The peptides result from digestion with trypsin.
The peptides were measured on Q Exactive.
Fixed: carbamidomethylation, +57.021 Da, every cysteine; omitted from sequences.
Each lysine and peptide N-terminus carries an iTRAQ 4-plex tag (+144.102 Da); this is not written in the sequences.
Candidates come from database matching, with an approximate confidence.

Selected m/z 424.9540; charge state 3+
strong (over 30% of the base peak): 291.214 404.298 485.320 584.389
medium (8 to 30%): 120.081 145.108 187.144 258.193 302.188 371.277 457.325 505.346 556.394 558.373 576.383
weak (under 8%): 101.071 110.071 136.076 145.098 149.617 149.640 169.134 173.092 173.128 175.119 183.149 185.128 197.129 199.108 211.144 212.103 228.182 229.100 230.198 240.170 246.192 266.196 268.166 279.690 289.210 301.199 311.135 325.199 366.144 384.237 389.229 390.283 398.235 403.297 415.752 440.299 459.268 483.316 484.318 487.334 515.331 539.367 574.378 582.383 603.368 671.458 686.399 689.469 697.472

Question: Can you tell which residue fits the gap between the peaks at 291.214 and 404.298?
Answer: The spacing of 113.084 matches leucine or isoleucine (L/I), whose residue mass is 113.084.

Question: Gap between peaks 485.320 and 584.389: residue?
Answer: A residue mass of 99.068, that of valine (V), matches the observed gap of 99.069.

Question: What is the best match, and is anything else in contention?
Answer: LLNVLATIK, confident

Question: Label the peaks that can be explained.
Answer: {"145.10": "internal-AT-CO", "145.11": "cleaved tag", "173.09": "internal-AT", "185.13": "internal-LA", "230.20": "a1", "258.19": "b1", "279.69": "y4-H2O++", "291.21": "y1", "371.28": "b2", "404.30": "y2", "457.33": "a3", "485.32": "b3", "487.33": "y3-H2O", "505.35": "y3", "556.39": "a4", "558.37": "y4-H2O", "576.38": "y4", "584.39": "b4", "671.46": "y5-H2O", "689.47": "y5", "697.47": "b5"}

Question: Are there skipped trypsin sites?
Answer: Missed sites: 0.

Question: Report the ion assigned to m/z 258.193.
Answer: mz=258.193; ion=b1; description=the first residue (L), charge 1+

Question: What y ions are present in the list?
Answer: y1, y2, y3, y4 and y5.

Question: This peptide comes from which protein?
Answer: Glycosaminoglycan xylosylkinase (Fam20b, Q8VCS3), residues 379 to 387.